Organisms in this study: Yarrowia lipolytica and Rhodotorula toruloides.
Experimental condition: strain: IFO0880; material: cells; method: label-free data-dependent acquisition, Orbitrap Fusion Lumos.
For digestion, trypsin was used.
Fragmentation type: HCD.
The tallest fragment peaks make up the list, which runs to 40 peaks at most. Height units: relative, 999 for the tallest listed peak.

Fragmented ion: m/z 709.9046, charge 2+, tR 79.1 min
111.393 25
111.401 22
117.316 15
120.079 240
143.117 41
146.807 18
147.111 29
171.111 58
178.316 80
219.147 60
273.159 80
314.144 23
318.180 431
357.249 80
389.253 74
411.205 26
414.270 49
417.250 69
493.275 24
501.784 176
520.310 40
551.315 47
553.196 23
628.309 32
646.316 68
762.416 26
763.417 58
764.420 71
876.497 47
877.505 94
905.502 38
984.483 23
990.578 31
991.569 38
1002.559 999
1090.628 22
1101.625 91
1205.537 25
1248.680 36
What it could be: {"GLFVPGNTLYPLK": 0.99}
Modified residues: none; Chemical formula: C69H107N15O17; Monoisotopic mass: 1417.7969 Da; Precursor mass error: -1.6 ppm; Matched intensity: 74%; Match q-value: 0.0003
Annotation: 1002.559 y9; 318.180 b3; 120.079 imm(F); 501.784 y9^2+; 1101.625 y10; 357.249 y3; 389.253 a4; 417.250 b4; 646.316 internal-PGNTLY; 171.111 b2; 551.315 y10^2+; 143.117 a2; 520.310 y4; 905.502 y8; 1248.680 y11; 147.111 y1; 493.275 y9-17^2+